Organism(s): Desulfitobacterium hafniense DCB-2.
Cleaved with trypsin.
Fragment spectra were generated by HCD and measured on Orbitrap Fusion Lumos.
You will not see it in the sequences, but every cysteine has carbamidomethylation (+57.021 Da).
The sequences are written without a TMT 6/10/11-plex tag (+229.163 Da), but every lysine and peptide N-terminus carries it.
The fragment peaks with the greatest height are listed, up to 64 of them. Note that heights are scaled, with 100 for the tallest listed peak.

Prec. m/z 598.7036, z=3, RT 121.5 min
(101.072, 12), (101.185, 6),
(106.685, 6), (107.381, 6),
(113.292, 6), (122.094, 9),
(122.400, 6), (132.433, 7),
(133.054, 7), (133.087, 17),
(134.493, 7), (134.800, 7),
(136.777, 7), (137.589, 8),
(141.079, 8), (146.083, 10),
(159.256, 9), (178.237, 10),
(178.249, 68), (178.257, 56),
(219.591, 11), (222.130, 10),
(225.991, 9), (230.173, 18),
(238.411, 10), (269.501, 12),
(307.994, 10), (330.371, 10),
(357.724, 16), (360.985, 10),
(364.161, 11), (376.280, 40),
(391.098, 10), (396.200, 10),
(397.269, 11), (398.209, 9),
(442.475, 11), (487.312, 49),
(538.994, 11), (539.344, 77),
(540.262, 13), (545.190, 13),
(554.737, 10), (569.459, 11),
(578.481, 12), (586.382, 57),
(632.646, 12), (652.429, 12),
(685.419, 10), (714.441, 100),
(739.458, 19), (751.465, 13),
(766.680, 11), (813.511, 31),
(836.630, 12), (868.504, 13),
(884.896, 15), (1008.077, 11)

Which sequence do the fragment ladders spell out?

The neutral mass calculated from the precursor m/z 598.7036 and charge 3+ is 1793.089 Da.

The y ladder begins at 19.018 (water plus a proton) and is read from the C-terminus:
y1 376.280: +357.262 = K(+229.16)
y2 539.344: +163.064 = Y
y3 652.429: +113.085 = L/I
y4 739.458: +87.029 = S
y5 868.504: +129.046 = E
MH+ - last y ion: 925.59 = a gap (residues unknown)

b series, N-terminal residue first, counted from a proton (1.007):
b? 487.312: +486.305 = possibly R + T, after taking off the terminal +229.16 (order not shown)
b? 586.382: +99.070 = V
b? 714.441: +128.059 = Q
b? 813.511: +99.070 = V

From b 813.511, y 868.504 and the neutral mass: 113.09 = L/I

Reading, N- to C-terminus: <486.305>VQVLESLYK (unresolved stretches are given as masses). Each L may be isoleucine.

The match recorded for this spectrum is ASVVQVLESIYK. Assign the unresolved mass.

- [TMT6plex]-ASV: calculated 486.300, observed 486.305
The peptide's calculated mass is 1793.070 Da.

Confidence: 99%
Fragment annotation: imm Q = 101.072, intact tag = 230.173, y1 = 376.280, b3 = 487.312, y2 = 539.344, b4 = 586.382, y3 = 652.429, b5 = 714.441, y4 = 739.458, b6 = 813.511, y5 = 868.504